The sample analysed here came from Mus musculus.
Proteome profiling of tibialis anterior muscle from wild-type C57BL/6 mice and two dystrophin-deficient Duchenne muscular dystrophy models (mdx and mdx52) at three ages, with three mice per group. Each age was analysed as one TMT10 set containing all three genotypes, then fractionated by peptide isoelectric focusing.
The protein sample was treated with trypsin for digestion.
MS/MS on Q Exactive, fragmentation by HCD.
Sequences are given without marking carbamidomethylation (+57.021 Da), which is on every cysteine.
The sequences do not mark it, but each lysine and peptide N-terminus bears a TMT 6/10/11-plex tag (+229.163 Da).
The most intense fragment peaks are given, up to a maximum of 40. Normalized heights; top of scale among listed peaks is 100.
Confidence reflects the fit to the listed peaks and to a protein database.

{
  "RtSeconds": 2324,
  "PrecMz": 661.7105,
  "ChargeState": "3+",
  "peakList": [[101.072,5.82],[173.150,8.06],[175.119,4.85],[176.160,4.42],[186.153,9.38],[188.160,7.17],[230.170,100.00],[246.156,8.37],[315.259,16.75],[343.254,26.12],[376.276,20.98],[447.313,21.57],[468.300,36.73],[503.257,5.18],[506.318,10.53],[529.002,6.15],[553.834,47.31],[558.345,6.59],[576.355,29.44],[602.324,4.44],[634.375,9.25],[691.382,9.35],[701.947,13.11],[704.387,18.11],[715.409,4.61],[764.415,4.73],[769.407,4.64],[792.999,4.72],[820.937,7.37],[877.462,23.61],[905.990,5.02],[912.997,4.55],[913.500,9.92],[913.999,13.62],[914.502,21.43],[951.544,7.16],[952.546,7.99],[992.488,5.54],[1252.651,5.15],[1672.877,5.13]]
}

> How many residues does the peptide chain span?
The peptide is 10 residues long.

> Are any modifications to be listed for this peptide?
No.

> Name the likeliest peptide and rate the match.
LYQKDWDEAK (prob. 0.99)

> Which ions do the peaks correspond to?
ion	m/z
y(1)	376.276
y(2)	447.313
y(3)	576.355
y(4)	691.382
y(5)	877.462
y(6)	992.488
y(9)(2+)	820.937
b(1)	343.254
b(2)	506.318
b(3)	634.375
b(5)(2+)	553.834
b(7)(2+)	704.387
y(3)-18	558.345
a(1)	315.259
int YQKD	764.415
imm Q	101.072
intact tag	230.170

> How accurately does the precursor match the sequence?
Taking 661.7100 as the calculated m/z, the error equals +0.8 ppm.

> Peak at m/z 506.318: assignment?
mz=506.318; ion=b(2); description=the first 2 residues (LY), charge 1+